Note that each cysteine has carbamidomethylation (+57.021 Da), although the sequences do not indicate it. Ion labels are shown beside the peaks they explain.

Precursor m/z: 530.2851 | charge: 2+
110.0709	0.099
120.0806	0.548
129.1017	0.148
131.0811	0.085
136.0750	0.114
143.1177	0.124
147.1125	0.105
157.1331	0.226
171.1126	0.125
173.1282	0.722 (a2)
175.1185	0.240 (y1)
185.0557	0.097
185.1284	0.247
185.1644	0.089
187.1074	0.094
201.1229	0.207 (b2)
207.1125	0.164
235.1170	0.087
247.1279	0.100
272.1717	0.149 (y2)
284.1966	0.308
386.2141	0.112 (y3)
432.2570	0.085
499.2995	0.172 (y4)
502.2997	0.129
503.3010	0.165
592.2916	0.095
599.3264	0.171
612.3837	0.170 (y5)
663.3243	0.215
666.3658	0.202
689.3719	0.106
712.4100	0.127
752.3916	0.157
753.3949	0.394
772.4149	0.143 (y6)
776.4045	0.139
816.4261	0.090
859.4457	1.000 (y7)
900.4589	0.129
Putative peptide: TVSCLLNPR
Confidence in the match: 99%
Competing matches: n/a
Theoretical neutral mass: 1058.5543 Da; Precursor error: +1.3 ppm; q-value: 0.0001; Protein: Probable NADPH dependent 2,4-dienoyl-CoA reductase FadH (2,4-dienoyl coenzyme A reductase) (4-enoyl-CoA reductase) (fadH, O50431); Protein positions: 353-361; Organism: Mycobacterium tuberculosis

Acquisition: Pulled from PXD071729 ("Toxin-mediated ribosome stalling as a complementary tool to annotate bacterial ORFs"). In terms of species, the sample is from Mycobacterium tuberculosis H37Rv. The peptides result from digestion with trypsin. MS instrument: Orbitrap Eclipse.